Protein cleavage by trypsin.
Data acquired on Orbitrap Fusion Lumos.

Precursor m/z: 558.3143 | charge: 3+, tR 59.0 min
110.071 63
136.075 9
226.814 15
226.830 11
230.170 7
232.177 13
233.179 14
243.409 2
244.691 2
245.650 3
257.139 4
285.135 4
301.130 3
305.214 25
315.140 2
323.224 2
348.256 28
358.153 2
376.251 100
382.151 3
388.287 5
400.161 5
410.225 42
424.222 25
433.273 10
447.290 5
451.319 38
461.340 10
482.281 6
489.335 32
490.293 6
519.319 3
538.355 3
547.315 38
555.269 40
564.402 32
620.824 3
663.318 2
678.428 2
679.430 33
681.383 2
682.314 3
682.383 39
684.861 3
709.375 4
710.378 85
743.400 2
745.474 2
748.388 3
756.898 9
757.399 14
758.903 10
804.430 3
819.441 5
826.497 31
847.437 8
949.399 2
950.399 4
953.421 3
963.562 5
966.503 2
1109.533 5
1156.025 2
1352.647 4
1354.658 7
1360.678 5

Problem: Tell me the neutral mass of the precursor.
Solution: By the relation M = (m/z − 1.00728) × 3, M is 1671.921 Da.

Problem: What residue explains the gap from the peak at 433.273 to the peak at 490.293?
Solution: Between the peaks lies a gap of 57.020, matching glycine (G), for which the residue mass is 57.021.

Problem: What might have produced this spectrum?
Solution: (tmtpro)-QGGYHFDLK(tmtpro) [high, 99%]

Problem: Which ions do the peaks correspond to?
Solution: 451.319: y1; 564.402: y2; 679.430: y3; 826.497: y4; 963.562: y5; 482.281: y5 2+; 433.273: b1; 490.293: b2; 547.315: b3; 710.378: b4; 847.437: b5; 424.222: b5 2+; 1109.533: b7; 555.269: b7 2+; 519.319: a3; 682.383: a4; 819.441: a5; 257.139: int HF-CO; 285.135: int HF; 301.130: int YH; 400.161: int HFD; 110.071: immonium H; 136.075: immonium Y; 305.214: whole tag

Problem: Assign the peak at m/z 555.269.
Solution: The annotation at m/z 555.269 is b7 2+, which stands for the first 7 residues (QGGYHFD), charge 2+.